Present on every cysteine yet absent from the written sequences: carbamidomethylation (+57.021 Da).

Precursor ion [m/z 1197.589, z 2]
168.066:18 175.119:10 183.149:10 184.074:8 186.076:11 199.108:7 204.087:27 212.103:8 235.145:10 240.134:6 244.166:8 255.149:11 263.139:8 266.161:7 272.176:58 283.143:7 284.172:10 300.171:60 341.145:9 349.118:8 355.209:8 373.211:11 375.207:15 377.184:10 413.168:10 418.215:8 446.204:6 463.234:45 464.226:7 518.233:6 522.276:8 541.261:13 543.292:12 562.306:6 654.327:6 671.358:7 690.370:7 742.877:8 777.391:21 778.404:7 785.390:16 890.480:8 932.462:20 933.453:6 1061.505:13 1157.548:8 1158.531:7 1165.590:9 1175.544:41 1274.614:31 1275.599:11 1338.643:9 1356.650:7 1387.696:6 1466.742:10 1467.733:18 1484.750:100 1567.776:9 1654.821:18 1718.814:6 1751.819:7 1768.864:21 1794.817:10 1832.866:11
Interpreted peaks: y2 +HK (284.172) | y3 +A (355.209) | y5 +ST (543.292) | y7 +NQ (785.390) | y8 +F (932.462) | y9 +E (1061.505) | y10 +N (1175.544) | y11 +V (1274.614) | y12 +I (1387.696) | y13 +P (1484.750) | y13^2 (742.877) | y15 +SM[+15.9949] (1718.814) | y16 +N (1832.866) | b2 +WI (300.171) | b3 +Y (463.234) | b4 +V (562.306) | y2-18 (266.161) | y6-17 (654.327) | y13-18 (1466.742) | y13-17 (1467.733) | y15-64 (1654.821) | y16-64 (1768.864) | a2 (272.176) | parent-64^2 (1165.590) | int(YV-28) (235.145) | int(YV) (263.139) | int(NSM[+15.9949]) (349.118) | int(YVN) (377.184)
What it could be:
1. WIYVNSM[+15.9949]PIVNEFNQSTAHK, 0.90
Formula: C108H160N28O32S; Calculated monoisotopic mass: 2393.1474 Da; Matched intensity: 62%; Bond coverage: 14 of 19; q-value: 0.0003; Neutral mass: 2393.163 Da

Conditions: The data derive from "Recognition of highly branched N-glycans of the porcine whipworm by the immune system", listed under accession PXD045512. Organism(s): Trichuris suis. Digestion was done with trypsin. Run on Q Exactive.